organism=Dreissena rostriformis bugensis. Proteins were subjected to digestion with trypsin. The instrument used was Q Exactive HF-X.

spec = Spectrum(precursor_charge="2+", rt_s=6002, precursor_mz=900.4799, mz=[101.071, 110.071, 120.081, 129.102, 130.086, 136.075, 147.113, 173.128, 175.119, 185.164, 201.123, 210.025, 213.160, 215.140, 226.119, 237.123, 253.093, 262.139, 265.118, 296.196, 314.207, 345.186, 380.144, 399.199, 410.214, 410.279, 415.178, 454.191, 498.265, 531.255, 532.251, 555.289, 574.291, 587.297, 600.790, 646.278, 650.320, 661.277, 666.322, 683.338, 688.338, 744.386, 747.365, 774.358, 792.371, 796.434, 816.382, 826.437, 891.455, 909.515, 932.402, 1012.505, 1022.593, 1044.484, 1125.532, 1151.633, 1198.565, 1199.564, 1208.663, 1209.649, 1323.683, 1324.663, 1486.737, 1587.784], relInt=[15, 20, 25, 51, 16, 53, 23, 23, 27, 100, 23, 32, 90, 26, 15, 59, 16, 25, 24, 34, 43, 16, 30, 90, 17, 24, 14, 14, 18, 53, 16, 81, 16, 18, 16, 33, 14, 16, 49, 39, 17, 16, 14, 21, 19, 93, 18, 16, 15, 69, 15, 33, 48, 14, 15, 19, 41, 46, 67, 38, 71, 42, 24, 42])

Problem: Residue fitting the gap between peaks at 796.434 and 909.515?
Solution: The separation is 113.081, consistent with leucine or isoleucine (L/I) at residue mass 113.084.

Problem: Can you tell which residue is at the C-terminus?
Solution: Lysine (K)

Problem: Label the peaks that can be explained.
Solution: y1 +K (147.113) | y2 +D (262.139) | y3 +H (399.199) | y4 +V (498.265) | y5 +G (555.289) | y6 +Q (683.338) | y7 +L (796.434) | y8 +L (909.515) | y9 +L (1022.593) | y10 +E (1151.633) | y11 +G (1208.663) | b8 (891.455) | y1-H2O (129.102) | y1-NH3 (130.086) | y6-NH3 (666.322) | b5-H2O (574.291) | Q immonium (101.071) | H immonium (110.071) | Y immonium (136.075)

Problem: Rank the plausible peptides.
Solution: VVTYEGELLLQGVHDK
Conf.: 0.99

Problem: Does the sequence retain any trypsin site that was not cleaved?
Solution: Missed sites: 0.

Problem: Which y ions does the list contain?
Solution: y1, y2, y3, y4, y5, y6, y7, y8, y9, y10 and y11.

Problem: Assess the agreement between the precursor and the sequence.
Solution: Compared with the calculated m/z (900.4805), the error amounts to -0.7 ppm.